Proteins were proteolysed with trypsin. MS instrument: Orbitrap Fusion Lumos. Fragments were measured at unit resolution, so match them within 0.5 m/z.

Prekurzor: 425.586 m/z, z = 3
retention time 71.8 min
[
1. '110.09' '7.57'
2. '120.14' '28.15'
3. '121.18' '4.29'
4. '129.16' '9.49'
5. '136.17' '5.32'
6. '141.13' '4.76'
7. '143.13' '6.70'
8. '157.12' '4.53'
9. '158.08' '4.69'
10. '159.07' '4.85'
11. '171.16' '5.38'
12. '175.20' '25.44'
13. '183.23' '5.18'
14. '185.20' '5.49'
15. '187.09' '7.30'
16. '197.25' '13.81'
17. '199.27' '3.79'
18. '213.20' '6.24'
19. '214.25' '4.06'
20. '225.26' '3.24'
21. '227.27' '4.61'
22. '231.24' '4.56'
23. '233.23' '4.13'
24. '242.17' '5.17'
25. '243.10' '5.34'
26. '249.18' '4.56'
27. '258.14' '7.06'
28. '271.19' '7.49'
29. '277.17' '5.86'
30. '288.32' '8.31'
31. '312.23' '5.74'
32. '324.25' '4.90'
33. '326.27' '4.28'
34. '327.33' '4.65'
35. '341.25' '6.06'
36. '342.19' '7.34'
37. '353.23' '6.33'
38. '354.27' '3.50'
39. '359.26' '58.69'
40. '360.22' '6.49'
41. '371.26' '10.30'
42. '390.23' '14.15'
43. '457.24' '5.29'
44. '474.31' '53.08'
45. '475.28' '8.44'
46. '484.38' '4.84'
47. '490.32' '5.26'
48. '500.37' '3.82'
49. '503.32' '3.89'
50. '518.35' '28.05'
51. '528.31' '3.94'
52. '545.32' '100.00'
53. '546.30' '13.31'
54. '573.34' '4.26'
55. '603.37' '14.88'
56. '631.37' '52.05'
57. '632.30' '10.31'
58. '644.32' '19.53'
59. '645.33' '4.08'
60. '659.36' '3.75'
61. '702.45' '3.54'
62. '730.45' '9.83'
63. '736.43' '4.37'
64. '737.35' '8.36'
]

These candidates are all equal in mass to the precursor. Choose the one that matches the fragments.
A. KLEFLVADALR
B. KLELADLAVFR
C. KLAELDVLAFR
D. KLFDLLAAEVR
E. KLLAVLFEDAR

Candidate A: KLEFLVADALR. Matched fragment ions of the b and y series: 13 for A, 8 for B, 7 for C, 7 for D and 6 for E.

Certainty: 99%
Fragment assignments: 545.32 (y5), 359.26 (y3), 474.31 (y4), 631.37 (b5), 120.14 (imm. F), 518.35 (b4), 175.20 (y1), 644.32 (y6), 546.30 (y5 iso1), 632.30 (b5 iso1), 371.26 (b3), 730.45 (b6), 475.28 (y4 iso1), 288.32 (y2), 271.19 (y2-NH3), 342.19 (y3-NH3), 360.22 (y3 iso1), 353.23 (b3-H2O), 341.25 (y3-H2O), 457.24 (y4-NH3), 242.17 (b2), 158.08 (y1-NH3), 157.12 (y1-H2O), 645.33 (y6 iso1)